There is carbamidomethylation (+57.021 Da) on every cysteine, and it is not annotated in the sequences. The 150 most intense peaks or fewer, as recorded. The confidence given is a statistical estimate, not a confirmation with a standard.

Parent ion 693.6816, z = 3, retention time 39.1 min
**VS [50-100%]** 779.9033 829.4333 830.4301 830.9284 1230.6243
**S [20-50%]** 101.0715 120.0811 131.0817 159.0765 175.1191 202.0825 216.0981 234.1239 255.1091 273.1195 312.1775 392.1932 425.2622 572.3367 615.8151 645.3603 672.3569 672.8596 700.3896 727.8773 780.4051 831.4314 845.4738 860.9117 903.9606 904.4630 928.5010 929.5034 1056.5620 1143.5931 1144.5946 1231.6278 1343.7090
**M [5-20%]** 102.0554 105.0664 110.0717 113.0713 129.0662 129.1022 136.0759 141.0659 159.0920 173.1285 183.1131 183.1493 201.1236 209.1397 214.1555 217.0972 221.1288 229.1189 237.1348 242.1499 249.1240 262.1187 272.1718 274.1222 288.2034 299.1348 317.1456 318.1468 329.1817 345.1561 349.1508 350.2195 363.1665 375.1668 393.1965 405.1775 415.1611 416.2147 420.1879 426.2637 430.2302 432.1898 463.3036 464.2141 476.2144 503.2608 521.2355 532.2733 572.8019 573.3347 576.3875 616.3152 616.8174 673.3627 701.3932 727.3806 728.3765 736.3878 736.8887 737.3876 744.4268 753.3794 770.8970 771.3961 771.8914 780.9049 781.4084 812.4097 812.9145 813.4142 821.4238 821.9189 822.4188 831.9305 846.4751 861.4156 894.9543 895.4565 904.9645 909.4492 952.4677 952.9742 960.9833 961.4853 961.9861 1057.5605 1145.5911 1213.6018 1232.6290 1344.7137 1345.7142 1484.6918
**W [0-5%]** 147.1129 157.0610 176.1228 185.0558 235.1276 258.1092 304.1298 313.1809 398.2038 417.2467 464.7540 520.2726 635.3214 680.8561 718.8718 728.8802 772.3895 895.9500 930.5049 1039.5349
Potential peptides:
1. ASNFTSQLSSQVEQFLHR [99%]
Modifications: none | Elemental formula: C90H139N27O30 | Theoretical neutral mass: 2078.0181 Da | Matched intensity: 84% | Bond coverage: 16 of 17 | Organism: Homo sapiens
Peak annotations: 175.1191 [y1] | 312.1775 [y2] | 425.2622 [y3] | 572.3367 [y4] | 700.3896 [y5] | 829.4333 [y6] | 928.5010 [y7] | 464.7540 [y7^2+] | 1056.5620 [y8] | 1143.5931 [y9] | 1230.6243 [y10] | 615.8151 [y10^2+] | 1343.7090 [y11] | 672.3569 [y11^2+] | 736.3878 [y12^2+] | 779.9033 [y13^2+] | 830.4301 [y14^2+] | 903.9606 [y15^2+] | 960.9833 [y16^2+] | 159.0765 [b2] | 273.1195 [b3] | 420.1879 [b4] | 521.2355 [b5] | 812.4097 [y6-NH3] | 1039.5349 [y8-NH3] | 520.2726 [y8-NH3^2+] | 1213.6018 [y10-NH3] | 727.3806 [y12-H2O^2+] | 727.8773 [y12-NH3^2+] | 770.8970 [y13-H2O^2+] | 771.3961 [y13-NH3^2+] | 821.4238 [y14-H2O^2+] | 821.9189 [y14-NH3^2+] | 894.9543 [y15-H2O^2+] | 952.4677 [y16-NH3^2+] | 141.0659 [b2-H2O] | 255.1091 [b3-H2O] | 131.0817 [a2] | 392.1932 [a4] | 173.1285 [internal LS-CO] | 183.1131 [internal LS-H2O] | 201.1236 [internal LS] | 202.0825 [internal SN] | 214.1555 [internal QL-CO] | 216.0981 [internal SQ] | 221.1288 [internal FT-CO] | 229.1189 [internal VE] | 234.1239 [internal NF-CO] | 242.1499 [internal QL] | 249.1240 [internal FT] | 258.1092 [internal EQ] | 262.1187 [internal NF] | 299.1348 [internal TSQ-H2O] | 317.1456 [internal TSQ] | 329.1817 [internal SQL] | 345.1561 [internal NFT-H2O] | 349.1508 [internal SNF] | 363.1665 [internal NFT] | 405.1775 [internal EQF] | 416.2147 [internal SQLS] | 430.2302 [internal TSQL] | 464.2141 [internal FTSQ] | 101.0715 [imm Q] | 102.0554 [imm E] | 110.0717 [imm H] | 120.0811 [imm F] | 176.1228 [y1 iso1] | 235.1276 [internal NF-CO iso1] | 274.1222 [b3 iso1] | 313.1809 [y2 iso1] | 318.1468 [internal TSQ iso1] | 393.1965 [a4 iso1] | 426.2637 [y3 iso1] | 573.3347 [y4 iso1] | 616.3152 [y10^2+ iso1] | 616.8174 [y10^2+ iso2] | 672.8596 [y11^2+ iso1] | 673.3627 [y11^2+ iso2] | 701.3932 [y5 iso1] | 728.3765 [y12-NH3^2+ iso1] | 728.8802 [y12-NH3^2+ iso2] | 736.8887 [y12^2+ iso1] | 737.3876 [y12^2+ iso2] | 771.8914 [y13-NH3^2+ iso1] | 772.3895 [y13-NH3^2+ iso2] | 780.4051 [y13^2+ iso1] | 780.9049 [y13^2+ iso2] | 781.4084 [y13^2+ iso3] | 813.4142 [y6-NH3 iso1] | 822.4188 [y14-NH3^2+ iso1] | 830.9284 [y14^2+ iso1] | 831.4314 [y14^2+ iso2] | 831.9305 [y14^2+ iso3] | 895.4565 [y15-H2O^2+ iso1] | 904.4630 [y15^2+ iso1] | 904.9645 [y15^2+ iso2] | 929.5034 [y7 iso1] | 930.5049 [y7 iso2] | 952.9742 [y16-NH3^2+ iso1] | 961.4853 [y16^2+ iso1] | 961.9861 [y16^2+ iso2] | 1057.5605 [y8 iso1] | 1144.5946 [y9 iso1] | 1145.5911 [y9 iso2] | 1231.6278 [y10 iso1] | 1232.6290 [y10 iso2] | 1344.7137 [y11 iso1] | 1345.7142 [y11 iso2]

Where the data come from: Source organism: Homo sapiens. Sample conditions: material: blood plasma. Peptide fragmentation: HCD.